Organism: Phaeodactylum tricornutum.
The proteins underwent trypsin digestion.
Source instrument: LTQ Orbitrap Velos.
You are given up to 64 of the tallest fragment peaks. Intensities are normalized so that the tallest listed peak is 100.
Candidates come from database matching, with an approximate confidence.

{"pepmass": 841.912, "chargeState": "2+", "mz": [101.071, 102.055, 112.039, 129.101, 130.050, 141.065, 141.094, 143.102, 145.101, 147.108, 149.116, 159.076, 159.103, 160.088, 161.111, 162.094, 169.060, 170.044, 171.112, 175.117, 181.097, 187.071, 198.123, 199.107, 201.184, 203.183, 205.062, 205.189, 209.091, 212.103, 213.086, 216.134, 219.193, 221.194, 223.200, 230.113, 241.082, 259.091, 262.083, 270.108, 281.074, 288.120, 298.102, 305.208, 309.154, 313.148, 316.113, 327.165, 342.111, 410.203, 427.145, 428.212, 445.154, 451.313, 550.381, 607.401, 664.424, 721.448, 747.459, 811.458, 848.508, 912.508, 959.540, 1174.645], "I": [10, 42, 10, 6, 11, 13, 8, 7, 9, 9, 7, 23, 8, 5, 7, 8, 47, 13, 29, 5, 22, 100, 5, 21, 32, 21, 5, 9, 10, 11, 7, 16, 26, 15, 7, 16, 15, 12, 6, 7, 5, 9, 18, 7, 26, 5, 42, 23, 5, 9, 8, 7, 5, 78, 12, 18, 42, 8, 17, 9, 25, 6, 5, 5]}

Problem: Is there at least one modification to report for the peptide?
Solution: Yes, report acetylation on the N-terminus, oxidation on M9 and an iTRAQ 8-plex tag on K13.

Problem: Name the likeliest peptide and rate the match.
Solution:
1. (ac)-SGEEPTQTM(ox)GGVK(itraq8) 0.99

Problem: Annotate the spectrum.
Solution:
  101.071 immonium Q
  102.055 a1
  130.050 b1
  159.076 a2
  169.060 b2-H2O
  171.112 PT-CO internal
  181.097 PT-H2O internal
  187.071 b2
  199.107 PT internal
  205.062 M(ox)G internal
  212.103 TQ-H2O internal
  230.113 TQ internal
  241.082 EE-H2O internal
  259.091 EE internal
  262.083 M(ox)GG internal
  288.120 a3
  298.102 b3-H2O
  305.208 whole tag
  309.154 PTQ-H2O internal
  316.113 b3
  327.165 PTQ internal
  427.145 b4-H2O
  428.212 PTQT internal
  445.154 b4
  451.313 y1
  550.381 y2
  607.401 y3
  664.424 y4
  747.459 y5-CH4SO
  811.458 y5
  848.508 y6-CH4SO
  912.508 y6

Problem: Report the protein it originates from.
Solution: 40S ribosomal protein S14 (PHATRDRAFT_50886, B7FXK9), residues 2 to 14.

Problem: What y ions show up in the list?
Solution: y1, y2, y3, y4, y5 and y6.